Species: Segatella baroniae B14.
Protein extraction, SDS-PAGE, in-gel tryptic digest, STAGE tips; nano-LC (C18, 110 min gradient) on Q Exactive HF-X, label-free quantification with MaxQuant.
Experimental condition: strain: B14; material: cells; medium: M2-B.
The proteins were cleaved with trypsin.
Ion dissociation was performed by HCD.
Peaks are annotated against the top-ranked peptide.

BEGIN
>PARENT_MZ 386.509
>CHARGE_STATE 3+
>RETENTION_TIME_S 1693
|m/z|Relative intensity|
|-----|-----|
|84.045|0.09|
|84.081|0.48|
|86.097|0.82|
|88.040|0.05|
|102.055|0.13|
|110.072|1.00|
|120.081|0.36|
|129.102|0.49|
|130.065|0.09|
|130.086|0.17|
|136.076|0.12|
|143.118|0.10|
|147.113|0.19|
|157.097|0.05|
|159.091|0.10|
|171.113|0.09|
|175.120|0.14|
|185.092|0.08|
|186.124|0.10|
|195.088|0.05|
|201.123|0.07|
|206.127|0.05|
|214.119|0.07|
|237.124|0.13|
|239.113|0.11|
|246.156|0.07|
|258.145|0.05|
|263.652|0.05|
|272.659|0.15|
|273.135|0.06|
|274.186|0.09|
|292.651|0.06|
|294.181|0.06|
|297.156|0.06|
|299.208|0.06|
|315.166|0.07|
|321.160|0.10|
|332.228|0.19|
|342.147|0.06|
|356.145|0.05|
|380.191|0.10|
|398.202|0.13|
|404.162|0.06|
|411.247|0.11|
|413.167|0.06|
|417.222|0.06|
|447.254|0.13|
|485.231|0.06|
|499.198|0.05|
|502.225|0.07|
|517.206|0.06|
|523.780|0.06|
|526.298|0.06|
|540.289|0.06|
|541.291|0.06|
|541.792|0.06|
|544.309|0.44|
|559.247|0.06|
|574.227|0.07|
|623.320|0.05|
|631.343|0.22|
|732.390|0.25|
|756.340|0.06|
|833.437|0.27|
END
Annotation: 147.113 [y1 +K]; 292.651 [y4 2+ +HNW]; 321.160 [y5 2+ +G]; 756.340 [y6 +D]; 239.113 [b2 +HT]; 517.206 [b4 +YD]; 574.227 [b5 +G]; 356.145 [b6 2+ +H]; 413.167 [b7 2+ +N]; 129.102 [y1-H2O]; 130.086 [y1-NH3]; 499.198 [b4-H2O]; 404.162 [b7-H2O 2+]; 84.081 [Imm-K-NH3]; 88.040 [Imm-D]; 110.072 [Imm-H]; 136.076 [Imm-Y]; 159.091 [Imm-W]
Rank 1: HTYDGHNWK
Match confidence: 0.99
Mods: none
Probably mixed in: IGGVTTSPDGKK/3 at m/z 387.22, with 171.113 [b2]; 332.228 [y3]; 447.254 [y4]; 544.309 [y5]; 631.343 [y6]; 732.390 [y7]; 833.437 [y8]